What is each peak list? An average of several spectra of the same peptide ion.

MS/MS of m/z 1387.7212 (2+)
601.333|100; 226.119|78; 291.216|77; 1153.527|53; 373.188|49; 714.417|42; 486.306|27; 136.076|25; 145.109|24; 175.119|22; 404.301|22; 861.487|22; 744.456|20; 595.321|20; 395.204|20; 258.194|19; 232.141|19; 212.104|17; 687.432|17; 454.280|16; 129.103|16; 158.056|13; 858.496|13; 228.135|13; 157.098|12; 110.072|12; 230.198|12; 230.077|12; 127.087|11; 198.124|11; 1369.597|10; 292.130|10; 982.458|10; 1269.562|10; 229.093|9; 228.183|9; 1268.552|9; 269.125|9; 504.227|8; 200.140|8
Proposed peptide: [iTRAQ4plex]-LIDDLFVTGDNNNNNINGPWIK[iTRAQ4plex]
Confidence in the match: fairly confident, 90%
PTMs: an iTRAQ 4-plex tag on the N-terminus and an iTRAQ 4-plex tag on K22
Formula: C118[13C]6H192N32[15N]2O38
Theoretical neutral mass: 2773.4279 Da
Cleavages seen: 10 of 21
Order not fixed by the main ion series: I2-D3, V7-I16, P19-W20
Peak assignments: whole tag at 145.109 | internal NI-CO at 200.140 | internal NI at 228.135 | internal NN at 229.093 | internal DN at 230.077 | a1 at 230.198 | b1 at 258.194 | internal NGP at 269.125 | y1 at 291.216 | y2 at 404.301 | b3 at 486.306 | b4 at 601.333 | y4 at 687.432 | b5 at 714.417 | y5 at 744.456 | y6 at 858.496 | b6 at 861.487

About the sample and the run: The sample was obtained from Plasmodium falciparum. Fragment ions were generated by HCD.